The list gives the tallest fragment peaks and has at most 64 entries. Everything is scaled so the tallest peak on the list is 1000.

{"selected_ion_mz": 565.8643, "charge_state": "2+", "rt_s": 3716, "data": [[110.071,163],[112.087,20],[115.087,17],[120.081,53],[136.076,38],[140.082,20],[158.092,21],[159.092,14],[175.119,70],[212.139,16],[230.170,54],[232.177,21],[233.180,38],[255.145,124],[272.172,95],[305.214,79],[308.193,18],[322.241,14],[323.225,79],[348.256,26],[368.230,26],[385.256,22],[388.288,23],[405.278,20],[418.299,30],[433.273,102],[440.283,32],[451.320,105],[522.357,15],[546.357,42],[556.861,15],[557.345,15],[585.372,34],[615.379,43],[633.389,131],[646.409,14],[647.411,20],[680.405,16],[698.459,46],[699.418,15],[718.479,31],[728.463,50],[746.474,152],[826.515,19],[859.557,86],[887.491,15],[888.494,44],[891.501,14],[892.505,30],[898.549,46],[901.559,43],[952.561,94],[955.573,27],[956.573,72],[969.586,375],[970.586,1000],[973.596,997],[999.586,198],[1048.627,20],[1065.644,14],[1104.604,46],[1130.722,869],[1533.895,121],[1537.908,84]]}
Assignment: (+304.21)-QLSILPR
Match confidence: 0.65
Other possibilities: (+304.21)-QLSLLPR, probability 0.35
The I/L forms fit the peaks equally well.
Neutral mass: 1129.714 Da
Ion assignments (best match): 175.119 y1, 272.172 y2, 385.256 y3, 585.372 y5, 698.459 y6, 433.273 b1, 546.357 b2, 633.389 b3, 746.474 b4, 859.557 b5, 158.092 y1-NH3, 255.145 y2-NH3, 368.230 y3-NH3, 615.379 b3-H2O, 728.463 b4-H2O, 405.278 a1, 718.479 a4, 556.861 prec-H2O(2+), 1130.722 prec, 112.087 imm R-NH3, 305.214 whole tag

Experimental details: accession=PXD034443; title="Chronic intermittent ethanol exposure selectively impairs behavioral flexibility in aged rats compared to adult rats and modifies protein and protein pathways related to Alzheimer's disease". The biological source of the sample is Rattus norvegicus. Sample details: material: hippocampus; time: aged (70 weeks old at start); tmt mix: ethanol gavage and water gavage rats; fraction: 14. Enzyme: trypsin. Measured on Q Exactive HF.